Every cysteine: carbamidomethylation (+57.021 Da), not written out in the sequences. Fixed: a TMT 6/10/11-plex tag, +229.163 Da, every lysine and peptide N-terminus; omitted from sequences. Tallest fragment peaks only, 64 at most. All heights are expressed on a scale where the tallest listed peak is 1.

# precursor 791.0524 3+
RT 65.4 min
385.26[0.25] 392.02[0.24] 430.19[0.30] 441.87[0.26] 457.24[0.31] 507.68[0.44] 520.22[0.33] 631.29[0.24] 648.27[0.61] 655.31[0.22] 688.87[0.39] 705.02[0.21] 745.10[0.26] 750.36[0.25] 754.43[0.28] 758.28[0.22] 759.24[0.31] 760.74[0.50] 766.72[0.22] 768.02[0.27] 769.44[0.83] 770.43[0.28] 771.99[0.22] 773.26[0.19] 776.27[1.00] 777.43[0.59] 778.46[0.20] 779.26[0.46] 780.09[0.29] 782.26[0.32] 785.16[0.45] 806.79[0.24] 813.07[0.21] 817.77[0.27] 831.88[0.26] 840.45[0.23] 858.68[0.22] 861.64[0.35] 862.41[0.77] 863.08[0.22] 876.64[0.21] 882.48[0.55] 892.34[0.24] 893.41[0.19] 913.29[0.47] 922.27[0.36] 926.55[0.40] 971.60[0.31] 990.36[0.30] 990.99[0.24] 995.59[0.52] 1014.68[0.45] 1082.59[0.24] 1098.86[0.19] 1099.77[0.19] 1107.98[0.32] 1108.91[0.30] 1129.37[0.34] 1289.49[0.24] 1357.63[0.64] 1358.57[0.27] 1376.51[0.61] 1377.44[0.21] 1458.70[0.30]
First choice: LSPQNLLSCDTHQQQGCR (confidence 99%)
Monoisotopic mass: 2370.1372 Da
Intensity explained: 65%
Backbone bonds with an ion: 15 of 17
Taxon: Homo sapiens
Neutral mass: 2370.135 Da
Cleavage: one end was not made by the enzyme
Order not fixed by the main ion series: P3-Q4, G16-C17
Assignments: 776.27 y(6), 769.44 b(5), 862.41 b(13)^2, 1357.63 b(10), 648.27 y(5), 1376.51 y(11), 777.43 y(6) 13C, 882.48 b(6), 995.59 b(7), 913.29 y(7), 785.16 precursor-H2O^3, 1014.68 y(17)^2, 507.68 y(8)^2, 926.55 b(14)^2, 688.87 y(11)^2, 1129.37 y(9), 520.22 y(4), 457.24 y(7)^2, 971.60 y(16)^2, 990.36 b(15)^2, 1458.70 b(11), 430.19 b(2), 770.43 b(5) 13C, 1358.57 b(10) 13C, 745.10 y(12)^2, 441.87 b(6)^2, 385.26 b(5)^2, 631.29 y(5)-NH3, 392.02 y(3), 1082.59 b(8), 1289.49 y(10), 858.68 y(14)^2, 655.31 b(4), 758.28 y(6)-H2O, 1377.44 y(11) 13C, 1098.86 b(17)^2

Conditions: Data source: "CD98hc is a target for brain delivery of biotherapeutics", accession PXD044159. Organism of origin: Homo sapiens. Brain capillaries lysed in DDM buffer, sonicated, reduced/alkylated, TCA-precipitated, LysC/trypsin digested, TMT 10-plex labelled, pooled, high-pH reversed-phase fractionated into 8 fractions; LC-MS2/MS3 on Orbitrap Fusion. The enzyme used for digestion was trypsin. Fragmentation: CID; instrument: Orbitrap Fusion. Fragment masses are of low resolution, good to about 0.5 m/z.